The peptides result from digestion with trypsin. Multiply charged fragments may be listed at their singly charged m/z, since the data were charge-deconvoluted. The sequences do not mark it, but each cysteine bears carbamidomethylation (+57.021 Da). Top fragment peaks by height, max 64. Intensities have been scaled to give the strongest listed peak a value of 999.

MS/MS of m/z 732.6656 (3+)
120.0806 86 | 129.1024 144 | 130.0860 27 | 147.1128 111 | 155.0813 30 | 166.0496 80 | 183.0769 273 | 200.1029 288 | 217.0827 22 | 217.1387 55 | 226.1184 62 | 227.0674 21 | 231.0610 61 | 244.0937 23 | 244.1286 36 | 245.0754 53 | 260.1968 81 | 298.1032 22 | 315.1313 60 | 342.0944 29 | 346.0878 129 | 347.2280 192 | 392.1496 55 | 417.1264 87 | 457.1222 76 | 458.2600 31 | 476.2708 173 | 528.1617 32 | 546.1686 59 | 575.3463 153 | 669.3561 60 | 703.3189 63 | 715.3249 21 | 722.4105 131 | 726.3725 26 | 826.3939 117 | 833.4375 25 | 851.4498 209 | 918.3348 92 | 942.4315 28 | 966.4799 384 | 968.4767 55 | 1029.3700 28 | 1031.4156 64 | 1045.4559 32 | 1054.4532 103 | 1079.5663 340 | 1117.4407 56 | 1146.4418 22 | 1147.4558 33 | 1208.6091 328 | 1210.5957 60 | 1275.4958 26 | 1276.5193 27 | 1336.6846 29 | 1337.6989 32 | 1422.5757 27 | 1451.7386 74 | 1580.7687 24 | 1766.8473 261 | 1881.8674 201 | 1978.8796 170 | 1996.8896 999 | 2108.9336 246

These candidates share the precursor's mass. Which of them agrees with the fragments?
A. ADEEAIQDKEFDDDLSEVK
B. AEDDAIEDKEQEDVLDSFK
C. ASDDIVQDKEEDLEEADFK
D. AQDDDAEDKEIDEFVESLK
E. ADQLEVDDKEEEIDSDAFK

D

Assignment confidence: 99%
Explained peaks: 120.0806 -> imm(F), 129.1024 -> y1-H2O, 130.0860 -> y1-NH3, 147.1128 -> y1, 183.0769 -> b2-NH3, 200.1029 -> b2, 217.0827 -> internal-ES, 227.0674 -> internal-ED-H2O, 231.0610 -> internal-DD, 244.0937 -> internal-QD, 244.1286 -> internal-DK, 245.0754 -> internal-ED, 260.1968 -> y2, 298.1032 -> b3-NH3, 315.1313 -> b3, 346.0878 -> internal-DDD, 347.2280 -> y3, 417.1264 -> internal-DDDA, 458.2600 -> y4-H2O, 476.2708 -> y4, 528.1617 -> b5-NH3, 575.3463 -> y5, 722.4105 -> y6, 726.3725 -> y12 2+, 826.3939 -> y14 2+, 833.4375 -> y7-H2O, 851.4498 -> y7, 966.4799 -> y8, 1054.4532 -> y18-NH3 2+, 1079.5663 -> y9, 1117.4407 -> b10, 1208.6091 -> y10, 1336.6846 -> y11, 1337.6989 -> y11 13C, 1451.7386 -> y12, 1580.7687 -> y13, 1766.8473 -> y15, 1881.8674 -> y16, 1978.8796 -> y17-H2O, 1996.8896 -> y17